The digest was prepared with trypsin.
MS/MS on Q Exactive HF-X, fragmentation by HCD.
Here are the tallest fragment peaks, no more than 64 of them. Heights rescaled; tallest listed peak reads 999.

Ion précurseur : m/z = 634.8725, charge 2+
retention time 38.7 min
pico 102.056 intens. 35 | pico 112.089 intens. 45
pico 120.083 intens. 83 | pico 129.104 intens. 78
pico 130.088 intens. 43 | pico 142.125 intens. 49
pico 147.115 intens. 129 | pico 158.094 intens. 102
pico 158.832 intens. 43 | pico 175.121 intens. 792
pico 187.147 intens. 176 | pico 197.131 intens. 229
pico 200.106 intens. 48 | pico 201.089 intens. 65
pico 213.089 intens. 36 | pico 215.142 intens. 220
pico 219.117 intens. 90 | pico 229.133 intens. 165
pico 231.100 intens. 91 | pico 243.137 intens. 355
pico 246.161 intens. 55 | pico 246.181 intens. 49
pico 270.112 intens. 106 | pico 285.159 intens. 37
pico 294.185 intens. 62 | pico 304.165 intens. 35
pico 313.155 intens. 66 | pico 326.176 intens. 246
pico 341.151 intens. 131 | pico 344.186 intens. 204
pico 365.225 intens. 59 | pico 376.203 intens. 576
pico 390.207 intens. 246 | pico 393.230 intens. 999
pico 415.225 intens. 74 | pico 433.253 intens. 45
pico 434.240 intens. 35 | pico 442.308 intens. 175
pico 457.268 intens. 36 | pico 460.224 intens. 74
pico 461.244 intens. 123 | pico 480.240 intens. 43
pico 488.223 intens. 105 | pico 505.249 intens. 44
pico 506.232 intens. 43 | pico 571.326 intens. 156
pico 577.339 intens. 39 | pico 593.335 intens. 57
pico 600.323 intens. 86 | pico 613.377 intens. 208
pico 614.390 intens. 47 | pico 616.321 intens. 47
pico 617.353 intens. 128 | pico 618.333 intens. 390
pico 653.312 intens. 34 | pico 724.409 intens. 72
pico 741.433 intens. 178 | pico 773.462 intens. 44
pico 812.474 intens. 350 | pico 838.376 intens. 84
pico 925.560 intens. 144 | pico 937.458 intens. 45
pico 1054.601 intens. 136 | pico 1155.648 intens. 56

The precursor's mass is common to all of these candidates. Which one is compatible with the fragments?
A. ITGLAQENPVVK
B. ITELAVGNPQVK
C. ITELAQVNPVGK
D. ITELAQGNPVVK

Option D: ITELAQGNPVVK. Series b and y, matched ions: 6 for A, 10 for B, 10 for C and 12 for D.

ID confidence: secure, 99%
Peak assignments:
y(8)	812.474
b(3)-H2O	326.176
b(2)-H2O	197.131
b(2)	215.142
y(6)	613.377
b(3)	344.186
y(7)	741.433
a(2)	187.147
y(4)	442.308
y(9)	925.560
y(10)	1054.601
y(1)	147.115
y(1)-H2O	129.104
TELA internal	415.225
y(7)-NH3	724.409
y(11)	1155.648
y(2)	246.181
y(1)-NH3	130.088
b(4)	457.268
imm. E	102.056